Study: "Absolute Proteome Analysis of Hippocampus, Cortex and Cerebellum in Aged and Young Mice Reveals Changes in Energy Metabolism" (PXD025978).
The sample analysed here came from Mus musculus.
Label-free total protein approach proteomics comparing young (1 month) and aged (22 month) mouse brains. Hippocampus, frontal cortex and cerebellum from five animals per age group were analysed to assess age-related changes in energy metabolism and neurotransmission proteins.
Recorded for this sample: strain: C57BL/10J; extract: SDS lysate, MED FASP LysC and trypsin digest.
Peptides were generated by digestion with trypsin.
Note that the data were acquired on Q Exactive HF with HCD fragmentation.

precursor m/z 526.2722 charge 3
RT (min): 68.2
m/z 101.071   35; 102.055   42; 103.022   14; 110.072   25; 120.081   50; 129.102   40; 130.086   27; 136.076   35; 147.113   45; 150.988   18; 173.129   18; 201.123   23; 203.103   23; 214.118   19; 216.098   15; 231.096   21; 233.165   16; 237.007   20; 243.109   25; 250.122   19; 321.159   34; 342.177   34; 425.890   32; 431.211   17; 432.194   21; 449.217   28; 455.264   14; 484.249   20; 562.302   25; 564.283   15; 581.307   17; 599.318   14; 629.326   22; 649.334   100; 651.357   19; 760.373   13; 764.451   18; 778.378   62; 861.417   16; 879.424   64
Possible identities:
1) VNQIGSVTESLQACK, 65%
2) VNQIGSVTESIQACK, 35%
These differ only by I and L, which have the same mass.
Neutral mass: 1575.795 Da
Interpreted peaks for the first candidate: Q immonium 101.071 | E immonium 102.055 | y1-18 129.102 | y1-17 130.086 | y1 147.113 | VT-28 internal 173.129 | VT internal 201.123 | TE-28 internal 203.103 | b2 214.118 | TE internal 231.096 | NQ internal 243.109 | y2 250.122 | y3 321.159 | b3 342.177 | y8-18(2+) 431.211 | y4-17 432.194 | y4 449.217 | b4 455.264 | y5 562.302 | b6-18 581.307 | b6 599.318 | y6 649.334 | y7-18 760.373 | y7 778.378 | y8-18 861.417 | y8 879.424